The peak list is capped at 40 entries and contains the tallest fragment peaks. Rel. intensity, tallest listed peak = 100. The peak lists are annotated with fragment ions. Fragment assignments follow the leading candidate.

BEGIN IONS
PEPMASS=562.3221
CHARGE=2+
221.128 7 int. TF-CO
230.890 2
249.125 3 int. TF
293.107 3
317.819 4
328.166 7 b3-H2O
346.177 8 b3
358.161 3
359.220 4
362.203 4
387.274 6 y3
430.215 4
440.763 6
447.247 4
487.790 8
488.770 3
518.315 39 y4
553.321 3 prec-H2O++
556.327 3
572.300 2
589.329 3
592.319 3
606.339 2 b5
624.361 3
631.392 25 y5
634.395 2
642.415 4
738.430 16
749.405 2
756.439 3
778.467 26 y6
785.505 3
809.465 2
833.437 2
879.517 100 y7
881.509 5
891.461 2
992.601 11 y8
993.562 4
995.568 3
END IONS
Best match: MLTFLMLVR (near certain, 99%)
Modifications: none | Matched intensity: 69% | From protein: Cullin-associated NEDD8-dissociated protein 1 (CAND1, Q86VP6) | Position in protein: 1121-1129 | Species: Homo sapiens | Observed mass: 1122.630 Da

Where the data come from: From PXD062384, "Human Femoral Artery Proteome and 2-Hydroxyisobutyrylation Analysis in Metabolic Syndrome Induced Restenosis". Species sampled: Homo sapiens. The digest was prepared with trypsin. Instrument used: timsTOF Pro. The peak lists were processed by MaxQuant, which moves fragments of known charge to their 1+ m/z.